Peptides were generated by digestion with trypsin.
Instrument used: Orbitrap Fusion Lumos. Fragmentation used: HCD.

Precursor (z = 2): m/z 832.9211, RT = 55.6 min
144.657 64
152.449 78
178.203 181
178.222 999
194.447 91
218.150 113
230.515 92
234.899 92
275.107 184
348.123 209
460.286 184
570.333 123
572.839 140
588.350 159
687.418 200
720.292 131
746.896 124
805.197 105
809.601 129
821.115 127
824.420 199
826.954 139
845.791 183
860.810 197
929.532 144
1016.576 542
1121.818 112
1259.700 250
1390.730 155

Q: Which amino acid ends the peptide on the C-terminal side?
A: Lysine, i.e. K.

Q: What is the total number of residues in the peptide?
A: 13 residues long.

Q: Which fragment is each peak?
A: y2 at 218.150, b2 at 275.107, TMD internal at 348.123, y3 at 460.286, y4-H2O at 570.333, y9++ at 572.839, y4 at 588.350, y5 at 687.418, precursor-NH3++ at 824.420, y7 at 929.532, y8 at 1016.576, y10 at 1259.700, y11 at 1390.730

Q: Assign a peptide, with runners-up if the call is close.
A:
1. [Acetyl]-MTMDKSELVQK[GG]AK - 98%

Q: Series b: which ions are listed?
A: b2.

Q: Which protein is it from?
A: 14-3-3 protein beta/alpha (YWHAB, P31946), residues 1 to 13.

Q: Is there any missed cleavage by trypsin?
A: 1, after K5.